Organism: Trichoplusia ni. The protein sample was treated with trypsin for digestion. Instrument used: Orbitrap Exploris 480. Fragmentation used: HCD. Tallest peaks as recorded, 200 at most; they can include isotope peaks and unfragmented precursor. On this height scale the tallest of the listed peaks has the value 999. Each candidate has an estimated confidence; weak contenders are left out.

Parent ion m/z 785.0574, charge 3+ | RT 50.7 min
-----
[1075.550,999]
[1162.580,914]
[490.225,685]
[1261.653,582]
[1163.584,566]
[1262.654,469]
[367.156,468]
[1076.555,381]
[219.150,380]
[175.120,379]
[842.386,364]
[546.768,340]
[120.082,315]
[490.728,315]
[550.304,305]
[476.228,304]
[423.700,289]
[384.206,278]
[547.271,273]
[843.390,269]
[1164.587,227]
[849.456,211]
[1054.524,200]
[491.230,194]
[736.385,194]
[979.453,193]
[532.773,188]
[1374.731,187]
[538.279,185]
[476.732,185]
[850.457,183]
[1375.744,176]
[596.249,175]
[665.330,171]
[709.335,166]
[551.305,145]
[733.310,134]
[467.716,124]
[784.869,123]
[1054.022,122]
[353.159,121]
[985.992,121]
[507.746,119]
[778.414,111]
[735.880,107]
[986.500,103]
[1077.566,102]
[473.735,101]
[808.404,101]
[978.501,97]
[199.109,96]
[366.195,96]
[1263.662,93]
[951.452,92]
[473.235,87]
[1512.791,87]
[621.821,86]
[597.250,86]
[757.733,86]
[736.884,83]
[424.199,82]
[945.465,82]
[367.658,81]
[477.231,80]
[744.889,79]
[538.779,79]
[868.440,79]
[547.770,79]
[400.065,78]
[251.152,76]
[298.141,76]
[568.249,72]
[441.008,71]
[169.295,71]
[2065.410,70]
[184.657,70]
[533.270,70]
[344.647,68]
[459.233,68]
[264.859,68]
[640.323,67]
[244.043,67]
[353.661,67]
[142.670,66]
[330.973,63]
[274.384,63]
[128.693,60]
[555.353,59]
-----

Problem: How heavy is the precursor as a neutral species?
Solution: 2352.150 Da, found by subtracting 1.00728 from the m/z and multiplying the difference by 3.

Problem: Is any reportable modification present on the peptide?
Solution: No, there is none to report.

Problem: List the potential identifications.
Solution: FVHSENQHLVSPEALDFLDR (confident)

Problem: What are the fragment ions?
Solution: 175.12 y1, 550.30 y4, 665.33 y5, 778.41 y6, 849.46 y7, 978.50 y8, 1075.55 y9, 538.28 y9^2, 1162.58 y10, 1261.65 y11, 1374.73 y12, 1054.02 y18^2, 384.21 b3, 842.39 b7, 979.45 b8, 490.23 b8^2, 546.77 b9^2, 868.44 y15-18^2, 366.20 b3-18, 219.15 a2, 951.45 a8, 251.15 internal-HL, 298.14 internal-PEA, 120.08 imm. F, 490.73 b8^2 isotope, 491.23 b8^2 2nd isotope, 538.78 y9^2 isotope, 547.27 b9^2 isotope, 547.77 b9^2 2nd isotope, 551.31 y4 isotope, 843.39 b7 isotope, 850.46 y7 isotope, 1054.52 y18^2 isotope, 1076.56 y9 isotope, 1077.57 y9 2nd isotope, 1163.58 y10 isotope, 1164.59 y10 2nd isotope, 1262.65 y11 isotope, 1263.66 y11 2nd isotope, 1375.74 y12 isotope

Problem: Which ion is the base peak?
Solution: That's y9 at m/z 1075.550, in other words the last 9 residues (PEALDFLDR), charge 1+.

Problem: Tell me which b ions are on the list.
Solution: b3, b7, b8 and b9.

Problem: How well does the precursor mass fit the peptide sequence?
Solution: Theoretical m/z = 785.0572, thus error = +0.2 ppm.